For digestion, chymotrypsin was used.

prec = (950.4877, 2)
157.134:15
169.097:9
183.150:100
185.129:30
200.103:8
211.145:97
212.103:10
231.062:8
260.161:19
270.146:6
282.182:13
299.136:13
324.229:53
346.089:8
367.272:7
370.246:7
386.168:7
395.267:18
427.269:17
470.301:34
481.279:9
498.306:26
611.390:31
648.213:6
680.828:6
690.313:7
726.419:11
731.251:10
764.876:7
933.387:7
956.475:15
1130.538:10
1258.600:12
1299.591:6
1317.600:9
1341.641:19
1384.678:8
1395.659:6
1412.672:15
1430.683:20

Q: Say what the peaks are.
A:
mz,ion
260.161,y3 +LAG
470.301,y5 +PI
427.269,b4
498.306,b5 +A
611.390,b6 +I
726.419,b7 +D
956.475,b9 +DD
1130.538,b11 +SS
1258.600,b12 +Q
1430.683,b14 +TA
1384.678,y14-H2O
282.182,b3-NH3
481.279,b5-NH3
1341.641,b13-H2O
1412.672,b14-H2O
270.146,int. TAP
324.229,int. PIL
346.089,int. DDD
395.267,int. APIL

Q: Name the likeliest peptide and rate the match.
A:
1. LGKQAIDDDSSQTAPILAG, high, 99%